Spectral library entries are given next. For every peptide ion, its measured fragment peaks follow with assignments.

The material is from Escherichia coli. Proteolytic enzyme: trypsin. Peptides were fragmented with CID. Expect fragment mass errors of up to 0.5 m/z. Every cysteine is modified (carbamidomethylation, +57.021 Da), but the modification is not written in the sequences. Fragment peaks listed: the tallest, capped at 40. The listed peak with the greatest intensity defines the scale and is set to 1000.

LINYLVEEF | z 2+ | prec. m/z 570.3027
- 716.44 (1000) [b6]
- 424.18 (707) [y3]
- 717.46 (350) [b6 iso1]
- 617.35 (320) [b5]
- 523.23 (315) [y4]
- 552.19 (251)
- 469.77 (233)
- 553.20 (220)
- 406.15 (197) [y3-H2O]
- 974.54 (190) [b8]
- 561.07 (182) [prec-H2O^2+]
- 470.40 (149)
- 845.46 (131) [b7]
- 542.35 (128)
- 975.54 (116) [b8 iso1]
- 425.18 (108) [y3 iso1]
- 504.26 (98) [b4]
- 618.32 (91)
- 561.83 (86)
- 524.19 (83) [y4 iso1]
- 636.30 (81) [y5]
- 699.35 (65) [b6-NH3]
- 541.69 (62)
- 535.07 (60)
- 846.49 (57) [b7 iso1]
- 277.15 (56) [y2-H2O]
- 295.15 (53) [y2]
- 799.33 (52) [y6]
- 548.48 (51)
- 457.14 (45)
- 441.60 (44)
- 166.11 (44) [y1]
- 505.22 (40)
- 555.43 (40)
- 526.33 (40)
- 556.29 (38)
- 525.37 (38)
- 534.19 (38)
- 499.21 (37)
- 558.54 (36)
Certainty: 0.99